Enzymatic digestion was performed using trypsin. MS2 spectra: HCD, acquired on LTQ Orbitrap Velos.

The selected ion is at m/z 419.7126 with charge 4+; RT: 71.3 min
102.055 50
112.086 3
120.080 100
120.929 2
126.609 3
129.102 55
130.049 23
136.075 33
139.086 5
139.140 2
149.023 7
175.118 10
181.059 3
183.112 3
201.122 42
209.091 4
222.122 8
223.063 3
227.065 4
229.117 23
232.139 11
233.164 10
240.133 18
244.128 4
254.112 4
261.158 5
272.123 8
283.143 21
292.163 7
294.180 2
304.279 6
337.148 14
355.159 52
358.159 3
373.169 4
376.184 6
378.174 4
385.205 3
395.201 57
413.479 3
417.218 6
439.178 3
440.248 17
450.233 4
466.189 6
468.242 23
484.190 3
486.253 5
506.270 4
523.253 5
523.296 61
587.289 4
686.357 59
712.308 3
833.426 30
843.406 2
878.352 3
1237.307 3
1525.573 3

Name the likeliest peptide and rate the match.
EKDLEDLFYKYGR, probability 99%

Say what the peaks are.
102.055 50 a1
112.086 3 immonium R-NH3
120.080 100 immonium F
120.929 2 ?
126.609 3 ?
129.102 55 ?
130.049 23 ?
136.075 33 immonium Y
139.086 5 ?
139.140 2 ?
149.023 7 ?
175.118 10 y1
181.059 3 ?
183.112 3 ?
201.122 42 int DL-CO
209.091 4 ?
222.122 8 ?
223.063 3 ?
227.065 4 ?
229.117 23 int DL
232.139 11 y2
233.164 10 int LF-CO
240.133 18 b2-H2O
244.128 4 int KD
254.112 4 ?
261.158 5 int LF
272.123 8 ?
283.143 21 ?
292.163 7 int YK
294.180 2 ?
304.279 6 ?
337.148 14 ?
355.159 52 b3-H2O
358.159 3 int DLE
373.169 4 b3
376.184 6 int DLF
378.174 4 y3-NH3
385.205 3 ?
395.201 57 y3
413.479 3 ?
417.218 6 y6^2
439.178 3 ?
440.248 17 ?
450.233 4 ?
466.189 6 ?
468.242 23 b4-H2O
484.190 3 ?
486.253 5 b4
506.270 4 y4-NH3
523.253 5 ?
523.296 61 y4
587.289 4 ?
686.357 59 y5
712.308 3 b6-H2O
833.426 30 y6
843.406 2 b7
878.352 3 ?
1237.307 3 ?
1525.573 3 ?

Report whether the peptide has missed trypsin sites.
Missed sites: 2, after K2 and K10.